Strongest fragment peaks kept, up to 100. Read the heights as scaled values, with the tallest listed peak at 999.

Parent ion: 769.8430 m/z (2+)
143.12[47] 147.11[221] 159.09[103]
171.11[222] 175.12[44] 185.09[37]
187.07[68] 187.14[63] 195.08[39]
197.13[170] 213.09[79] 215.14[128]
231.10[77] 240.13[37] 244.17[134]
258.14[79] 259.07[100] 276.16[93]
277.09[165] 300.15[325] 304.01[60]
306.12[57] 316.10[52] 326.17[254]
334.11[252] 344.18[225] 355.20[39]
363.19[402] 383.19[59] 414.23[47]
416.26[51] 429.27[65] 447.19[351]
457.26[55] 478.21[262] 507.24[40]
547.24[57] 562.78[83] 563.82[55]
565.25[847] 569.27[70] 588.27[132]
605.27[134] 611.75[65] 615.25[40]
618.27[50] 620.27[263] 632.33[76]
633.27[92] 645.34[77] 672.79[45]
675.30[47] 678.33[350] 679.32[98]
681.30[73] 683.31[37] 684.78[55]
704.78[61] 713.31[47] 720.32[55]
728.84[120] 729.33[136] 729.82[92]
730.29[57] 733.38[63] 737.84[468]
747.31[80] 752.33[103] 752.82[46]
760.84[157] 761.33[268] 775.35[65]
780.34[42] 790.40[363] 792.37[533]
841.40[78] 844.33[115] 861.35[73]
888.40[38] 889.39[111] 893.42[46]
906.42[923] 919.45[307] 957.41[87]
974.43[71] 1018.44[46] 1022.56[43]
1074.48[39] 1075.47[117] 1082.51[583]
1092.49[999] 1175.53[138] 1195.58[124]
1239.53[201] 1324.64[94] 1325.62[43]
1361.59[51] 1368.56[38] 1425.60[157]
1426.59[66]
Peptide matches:
#1 LGEM(+15.99)WNNLSDSEK, 0.99
Chemical formula: C64H99N17O25S
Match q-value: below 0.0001
Precursor neutral mass: 1537.671 Da
Fragment annotation: 143.12 = a2, 147.11 = y1, 159.09 = immonium W, 171.11 = b2, 187.07 = internal GE, 258.14 = y2-H2O, 259.07 = internal EM(+15.99)-H2O, 276.16 = y2, 277.09 = internal EM(+15.99), 300.15 = b3, 316.10 = internal GEM(+15.99)-H2O, 334.11 = internal GEM(+15.99), 363.19 = y3, 383.19 = b4-CH4SO, 447.19 = b4, 478.21 = y4, 547.24 = y5-H2O, 565.25 = y5, 569.27 = b5-CH4SO, 588.27 = y10-CH4SO++, 605.27 = a5, 611.75 = y10-NH3++, 615.25 = b5-H2O, 620.27 = y10++, 633.27 = b5, 678.33 = y6, 681.30 = y12-CH4SO++, 683.31 = b6-CH4SO, 684.78 = y11++, 704.78 = y12-NH3++, 713.31 = y12++, 730.29 = b6-NH3, 737.84 = p-CH4SO++, 747.31 = b6, 760.84 = p-H2O++, 761.33 = p-NH3++, 775.35 = y7-NH3, 792.37 = y7, 844.33 = b7-NH3, 861.35 = b7, 888.40 = y8-H2O, 889.39 = y8-NH3, 906.42 = y8, 957.41 = b8-NH3, 974.43 = b8, 1074.48 = y9-H2O, 1075.47 = y9-NH3, 1092.49 = y9, 1175.53 = y10-CH4SO, 1239.53 = y10, 1361.59 = y12-CH4SO, 1368.56 = y11, 1425.60 = y12
Another precursor seems to contribute: ITEIYEGTSEIQR (2+), giving 175.12 = y1, 215.14 = b2, 344.18 = b3, 416.26 = y3, 632.33 = y5, 790.40 = y7, 919.45 = y8, 1082.51 = y9

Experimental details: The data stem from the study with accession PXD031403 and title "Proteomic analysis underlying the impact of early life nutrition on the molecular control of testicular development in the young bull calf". Species of origin: Bos taurus. Experimental condition: material: testes parenchyma. Proteins were proteolysed with trypsin. Note that the data were acquired on Q Exactive with HCD fragmentation.